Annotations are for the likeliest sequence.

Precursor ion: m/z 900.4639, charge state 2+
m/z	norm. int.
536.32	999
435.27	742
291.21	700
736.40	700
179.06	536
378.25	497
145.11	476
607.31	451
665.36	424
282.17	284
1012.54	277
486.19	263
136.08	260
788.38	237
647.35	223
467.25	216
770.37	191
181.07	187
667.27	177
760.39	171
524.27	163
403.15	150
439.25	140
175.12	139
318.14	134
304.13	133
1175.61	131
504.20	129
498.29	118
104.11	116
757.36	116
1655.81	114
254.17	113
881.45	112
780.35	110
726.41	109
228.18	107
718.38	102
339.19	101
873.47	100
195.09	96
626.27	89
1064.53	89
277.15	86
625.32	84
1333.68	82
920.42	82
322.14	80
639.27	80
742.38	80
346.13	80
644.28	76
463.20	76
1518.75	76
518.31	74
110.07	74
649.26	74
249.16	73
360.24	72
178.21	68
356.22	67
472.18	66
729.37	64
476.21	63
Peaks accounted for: 291.21 y_1 +K(+144.10), 378.25 y_2 +S, 435.27 y_3 +G, 536.32 y_4 +T, 665.36 y_5 +E, 736.40 y_6 +A, 1012.54 y_8 +LY, 1175.61 y_9 +Y, 1333.68 y_11 +GT, 1518.75 y_13 +GQ, 282.17 b_1 +(+144.10)-H, 339.19 b_2 +G, 467.25 b_3 +Q, 524.27 b_4 +G, 625.32 b_5 +T, 788.38 b_6 +Y, 1064.53 b_8 +LY, 360.24 y_2-H2O, 518.31 y_4-H2O, 647.35 y_5-H2O, 718.38 y_6-H2O, 881.45 y_7-H2O, 607.31 b_5-H2O, 770.37 b_6-H2O, 254.17 a_1, 439.25 a_3, 760.39 a_6, 249.16 int(YL-CO), 277.15 int(YL), 304.13 int(GTY-H2O), 322.14 int(GTY), 110.07 H immonium, 136.08 Y immonium, 145.11 whole tag
Proposed peptide: (+144.10)-HGQGTYLYAETGSK(+144.10) - very high, 99%
Precursor error: +2.2 ppm; Explained intensity: 70%; Bonds covered: 12 of 13; Neutral mass: 1798.913 Da; Residues the ladder does not order: L7-Y8

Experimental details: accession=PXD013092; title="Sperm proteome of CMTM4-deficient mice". Sample source (organism): Mus musculus. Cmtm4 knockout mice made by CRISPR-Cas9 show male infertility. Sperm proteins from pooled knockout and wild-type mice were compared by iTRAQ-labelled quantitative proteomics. The sample: material: sperm; itraq mix: Cmtm4 knockout and wild type. The digesting enzyme was trypsin. Mass spectrometer used: Q Exactive.